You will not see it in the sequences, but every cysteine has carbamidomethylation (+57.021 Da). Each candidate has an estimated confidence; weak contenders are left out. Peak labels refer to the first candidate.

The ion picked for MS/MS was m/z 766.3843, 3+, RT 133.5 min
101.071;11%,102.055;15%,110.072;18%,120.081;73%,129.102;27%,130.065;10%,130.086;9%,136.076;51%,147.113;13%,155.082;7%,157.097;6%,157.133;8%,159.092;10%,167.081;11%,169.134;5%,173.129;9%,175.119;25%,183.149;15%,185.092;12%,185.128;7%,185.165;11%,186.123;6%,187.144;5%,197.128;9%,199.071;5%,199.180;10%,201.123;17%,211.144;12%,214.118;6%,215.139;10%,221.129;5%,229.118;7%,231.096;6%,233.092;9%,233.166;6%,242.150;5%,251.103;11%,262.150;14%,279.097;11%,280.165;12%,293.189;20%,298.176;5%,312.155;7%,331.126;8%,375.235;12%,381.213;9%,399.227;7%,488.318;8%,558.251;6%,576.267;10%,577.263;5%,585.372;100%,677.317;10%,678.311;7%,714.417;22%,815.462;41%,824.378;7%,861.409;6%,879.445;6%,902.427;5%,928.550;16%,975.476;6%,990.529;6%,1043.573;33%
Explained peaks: 102.06 -> imm. E | 120.08 -> imm. F | 136.08 -> imm. Y | 157.10 -> int PS-CO | 167.08 -> int PS-H2O | 173.13 -> int SL-CO | 175.12 -> y_1 | 183.15 -> int PI-CO | 185.09 -> int PS | 186.12 -> int NV-CO | 187.14 -> int LT-CO | 197.13 -> int LT-H2O | 201.12 -> int SL | 211.14 -> int PI | 214.12 -> int NV | 215.14 -> int LT | 229.12 -> int DL | 231.10 -> int TE | 251.10 -> a_2 | 262.15 -> y_2 | 279.10 -> b_2 | 280.17 -> int PSL-H2O | 293.19 -> y_5(2+) | 298.18 -> int PSL | 331.13 -> int SEN | 375.24 -> y_3 | 399.23 -> y_7-H2O(2+) | 488.32 -> y_4 | 558.25 -> b_5-H2O | 576.27 -> b_5 | 585.37 -> y_5 | 677.32 -> b_6 | 714.42 -> y_6 | 815.46 -> y_7 | 824.38 -> b_7 | 928.55 -> y_8 | 1043.57 -> y_9
Candidate sequences: {"YDPSLTFSENVDLTEPIISR picked at isotope +1": 0.90}
Calculated monoisotopic mass: 2295.1271 Da

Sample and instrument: Biological source: Homo sapiens. Proteolysis was carried out with trypsin. Fragmentation: HCD.